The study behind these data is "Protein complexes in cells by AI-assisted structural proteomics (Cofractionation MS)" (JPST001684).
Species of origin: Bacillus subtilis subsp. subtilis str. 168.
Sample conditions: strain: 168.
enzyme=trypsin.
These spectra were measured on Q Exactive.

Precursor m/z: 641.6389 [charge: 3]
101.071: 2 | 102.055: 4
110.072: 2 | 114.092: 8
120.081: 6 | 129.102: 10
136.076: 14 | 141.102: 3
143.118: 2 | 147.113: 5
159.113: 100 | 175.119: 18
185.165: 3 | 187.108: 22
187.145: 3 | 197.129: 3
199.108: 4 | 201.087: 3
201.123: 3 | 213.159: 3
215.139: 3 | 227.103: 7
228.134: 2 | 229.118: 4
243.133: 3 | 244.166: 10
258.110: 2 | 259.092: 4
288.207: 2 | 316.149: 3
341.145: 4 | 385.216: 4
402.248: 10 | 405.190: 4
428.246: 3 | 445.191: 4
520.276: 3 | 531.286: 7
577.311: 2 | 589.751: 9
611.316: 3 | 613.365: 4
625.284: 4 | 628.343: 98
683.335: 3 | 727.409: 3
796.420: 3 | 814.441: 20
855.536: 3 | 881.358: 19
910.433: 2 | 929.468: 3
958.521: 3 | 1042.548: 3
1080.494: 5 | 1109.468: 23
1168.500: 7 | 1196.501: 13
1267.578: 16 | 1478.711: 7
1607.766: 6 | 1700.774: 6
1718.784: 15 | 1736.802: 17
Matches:
* SVEELVADLDSVPENIR and a calcium ion in place of two protons (+37.947 Da), position not fixed by the fragments (confidence 0.90)
Source protein: Superoxide dismutase [Mn] (sodA, P54375)
Fragment ions:
ion	m/z
imm E	102.055
a2+	159.113
y1+	175.119
internal-LV-CO	185.165
b2+	187.108
internal-VP	197.129
internal-PE-CO	199.108
internal-VE-CO	201.123
internal-LV	213.159
internal-EL-CO	215.139
internal-PE	227.103
internal-NI	228.134
internal-VE	229.118
internal-EL	243.133
internal-EE	259.092
y2+	288.207
b3+	316.149
internal-PEN	341.145
y3-NH3+	385.216
y3+	402.248
b4+	445.191
y4+	531.286
y10-NH3++	589.751
y5-NH3+	611.316
y5+	628.343
y6+	727.409
y7-H2O+	796.420
y7+	814.441
b8+	881.358
y8+	929.468
y9+	1042.548
b10+	1109.468
a11+	1168.500
b11+	1196.501
y13+	1478.711
y14+	1607.766
y15-H2O+	1718.784
y15+	1736.802